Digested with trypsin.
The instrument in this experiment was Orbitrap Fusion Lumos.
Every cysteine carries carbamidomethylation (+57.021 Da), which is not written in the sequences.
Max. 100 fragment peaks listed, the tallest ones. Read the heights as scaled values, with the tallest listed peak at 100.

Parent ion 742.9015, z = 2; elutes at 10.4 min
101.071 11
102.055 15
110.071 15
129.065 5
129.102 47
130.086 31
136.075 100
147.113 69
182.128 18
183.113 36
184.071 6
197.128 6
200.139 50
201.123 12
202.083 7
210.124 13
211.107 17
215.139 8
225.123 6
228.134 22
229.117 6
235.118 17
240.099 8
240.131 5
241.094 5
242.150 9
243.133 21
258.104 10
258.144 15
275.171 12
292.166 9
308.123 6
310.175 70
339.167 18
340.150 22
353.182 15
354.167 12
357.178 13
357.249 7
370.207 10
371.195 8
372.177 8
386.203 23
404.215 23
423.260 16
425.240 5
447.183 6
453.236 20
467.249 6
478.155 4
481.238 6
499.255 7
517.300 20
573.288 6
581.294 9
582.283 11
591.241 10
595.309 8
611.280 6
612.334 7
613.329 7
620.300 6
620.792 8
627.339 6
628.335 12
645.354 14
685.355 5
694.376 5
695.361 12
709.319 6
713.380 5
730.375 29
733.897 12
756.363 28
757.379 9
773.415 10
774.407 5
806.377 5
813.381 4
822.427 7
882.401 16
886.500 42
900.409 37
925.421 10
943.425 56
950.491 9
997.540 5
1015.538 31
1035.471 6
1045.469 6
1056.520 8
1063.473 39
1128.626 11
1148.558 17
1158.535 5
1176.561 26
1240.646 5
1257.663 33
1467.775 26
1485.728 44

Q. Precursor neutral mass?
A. 1483.788 Da [(m/z − 1.00728) × 2].

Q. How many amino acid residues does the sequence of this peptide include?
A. Length: 12 residues.

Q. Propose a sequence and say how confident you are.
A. QVELELQQIEQK (firm, 99%)

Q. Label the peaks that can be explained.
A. 101.071 a1, 102.055 imm E, 129.102 y1-H2O, 130.086 y1-NH3, 147.113 y1, 200.139 a2, 210.124 b2-H2O, 211.107 b2-NH3, 228.134 b2, 258.144 y2-NH3, 275.171 y2, 339.167 b3-H2O, 340.150 b3-NH3, 353.182 internal-ELQ-H2O, 354.167 internal-ELE-H2O, 357.178 b3, 370.207 internal-LQQ, 371.195 internal-ELQ, 372.177 internal-ELE, 386.203 y3-H2O, 404.215 y3, 453.236 b4-NH3, 517.300 y4, 581.294 b5-H2O, 582.283 b5-NH3, 627.339 y5-H2O, 628.335 y5-NH3, 645.354 y5, 694.376 b6-H2O, 695.361 b6-NH3, 733.897 parent-H2O 2+, 773.415 y6, 822.427 b7-H2O, 886.500 y7, 950.491 b8-H2O, 997.540 y8-H2O, 1015.538 y8, 1128.626 y9, 1240.646 y10-NH3, 1257.663 y10

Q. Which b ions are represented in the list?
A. b2 and b3.

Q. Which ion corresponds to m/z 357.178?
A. The signal at m/z 357.178 corresponds to b3, namely the first 3 residues (QVE), charge 1+.